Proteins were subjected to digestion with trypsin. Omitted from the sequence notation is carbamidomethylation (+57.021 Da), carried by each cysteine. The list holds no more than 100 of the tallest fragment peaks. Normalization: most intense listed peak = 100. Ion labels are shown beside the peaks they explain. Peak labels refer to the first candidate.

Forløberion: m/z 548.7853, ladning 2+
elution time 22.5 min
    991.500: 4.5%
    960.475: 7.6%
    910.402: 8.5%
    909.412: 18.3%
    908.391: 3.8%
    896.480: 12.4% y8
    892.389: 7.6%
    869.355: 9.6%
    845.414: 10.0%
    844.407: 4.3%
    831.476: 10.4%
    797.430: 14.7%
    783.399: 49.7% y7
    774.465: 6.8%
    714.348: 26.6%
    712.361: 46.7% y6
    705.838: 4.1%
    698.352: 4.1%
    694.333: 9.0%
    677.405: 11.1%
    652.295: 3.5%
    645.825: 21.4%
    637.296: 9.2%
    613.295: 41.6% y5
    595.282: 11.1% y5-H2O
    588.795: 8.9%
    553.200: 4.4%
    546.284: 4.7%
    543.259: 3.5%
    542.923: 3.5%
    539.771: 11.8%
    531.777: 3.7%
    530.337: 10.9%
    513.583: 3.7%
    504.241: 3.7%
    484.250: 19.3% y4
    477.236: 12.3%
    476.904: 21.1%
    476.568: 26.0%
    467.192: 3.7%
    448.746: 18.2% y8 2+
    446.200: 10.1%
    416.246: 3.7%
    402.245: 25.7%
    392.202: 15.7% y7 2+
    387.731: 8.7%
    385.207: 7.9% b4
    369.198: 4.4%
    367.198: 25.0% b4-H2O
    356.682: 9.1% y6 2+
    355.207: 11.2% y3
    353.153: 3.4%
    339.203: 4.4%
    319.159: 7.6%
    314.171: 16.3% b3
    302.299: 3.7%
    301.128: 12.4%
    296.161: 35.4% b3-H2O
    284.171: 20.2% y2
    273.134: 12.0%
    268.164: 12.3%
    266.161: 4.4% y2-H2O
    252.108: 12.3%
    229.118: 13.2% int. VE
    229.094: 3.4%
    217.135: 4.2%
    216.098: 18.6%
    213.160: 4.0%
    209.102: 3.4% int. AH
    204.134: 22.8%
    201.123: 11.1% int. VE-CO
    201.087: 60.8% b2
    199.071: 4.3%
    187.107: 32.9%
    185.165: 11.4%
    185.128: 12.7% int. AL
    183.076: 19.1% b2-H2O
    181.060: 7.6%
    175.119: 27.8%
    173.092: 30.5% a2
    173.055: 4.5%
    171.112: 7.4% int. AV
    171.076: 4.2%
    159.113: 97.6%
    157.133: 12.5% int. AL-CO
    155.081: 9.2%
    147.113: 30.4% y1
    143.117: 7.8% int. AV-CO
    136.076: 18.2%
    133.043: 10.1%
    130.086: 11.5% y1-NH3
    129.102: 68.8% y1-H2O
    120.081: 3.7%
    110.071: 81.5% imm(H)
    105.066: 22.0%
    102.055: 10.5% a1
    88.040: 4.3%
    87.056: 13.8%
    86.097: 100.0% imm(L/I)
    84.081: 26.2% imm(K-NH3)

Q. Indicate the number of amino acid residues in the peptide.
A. 10 residues long.

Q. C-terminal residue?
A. K = lysine.

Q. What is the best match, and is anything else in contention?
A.
#1 EALAVEEAHK (99%)

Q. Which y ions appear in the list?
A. y1, y2, y3, y4, y5, y6, y7 and y8.

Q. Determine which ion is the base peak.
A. m/z 86.097, ion imm(L/I), the immonium ion of leucine or isoleucine.

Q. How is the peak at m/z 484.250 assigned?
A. m/z: 484.250 | Ion: y4 | Description: the last 4 residues (EAHK), charge 1+